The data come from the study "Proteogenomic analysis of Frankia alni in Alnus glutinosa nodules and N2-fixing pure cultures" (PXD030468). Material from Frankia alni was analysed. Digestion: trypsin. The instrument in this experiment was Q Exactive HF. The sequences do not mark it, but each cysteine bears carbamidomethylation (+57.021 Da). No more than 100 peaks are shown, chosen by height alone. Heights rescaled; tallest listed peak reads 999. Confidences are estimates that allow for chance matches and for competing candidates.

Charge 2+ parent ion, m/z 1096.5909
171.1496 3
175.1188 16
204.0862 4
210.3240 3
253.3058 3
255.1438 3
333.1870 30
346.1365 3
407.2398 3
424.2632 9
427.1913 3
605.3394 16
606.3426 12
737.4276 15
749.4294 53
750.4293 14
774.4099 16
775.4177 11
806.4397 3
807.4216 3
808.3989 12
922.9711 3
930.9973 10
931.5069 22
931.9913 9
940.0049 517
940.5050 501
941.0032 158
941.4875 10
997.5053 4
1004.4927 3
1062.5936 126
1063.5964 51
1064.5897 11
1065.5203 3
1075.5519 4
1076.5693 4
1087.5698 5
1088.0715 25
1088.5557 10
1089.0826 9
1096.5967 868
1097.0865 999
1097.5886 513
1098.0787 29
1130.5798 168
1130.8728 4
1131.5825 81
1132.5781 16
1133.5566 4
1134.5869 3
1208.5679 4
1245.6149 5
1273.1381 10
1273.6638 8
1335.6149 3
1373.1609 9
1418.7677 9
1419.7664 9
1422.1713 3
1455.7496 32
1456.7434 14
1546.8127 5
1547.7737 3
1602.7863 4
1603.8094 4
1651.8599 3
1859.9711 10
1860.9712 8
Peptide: VVDPLGRPIDGLGEIQAEGTR 90%
Elemental formula: C94H158N28O32
Calculated monoisotopic mass: 2191.1597 Da
Mass error: +3.4 ppm
Share of listed intensity explained: 41%
Protein match: ATP synthase subunit alpha (atpA, Q0RDB2)
Stretches of unproven order: V1-D3, P4-R7, P8-I9, G11-E14, I15-E18, G19-T20
Peak assignments:
m/z 171.1496: a2
m/z 175.1188: y1
m/z 333.1870: y3
m/z 424.2632: PLGR internal
m/z 737.4276: b7
m/z 774.4099: y7
m/z 775.4177: y7 iso1
m/z 930.9973: y18-H2O++
m/z 931.5069: y18-H2O++ iso1
m/z 940.0049: y18++
m/z 940.5050: y18++ iso1
m/z 941.0032: y18++ iso2
m/z 1062.5936: b10
m/z 1063.5964: b10 iso1
m/z 1087.5698: precursor-H2O++
m/z 1088.0715: precursor-NH3++
m/z 1130.5798: y11
m/z 1131.5825: y11 iso1
m/z 1132.5781: y11 iso2
m/z 1245.6149: y12
m/z 1418.7677: b14
m/z 1419.7664: b14 iso1
m/z 1455.7496: y14
m/z 1456.7434: y14 iso1
m/z 1859.9711: b18
m/z 1860.9712: b18 iso1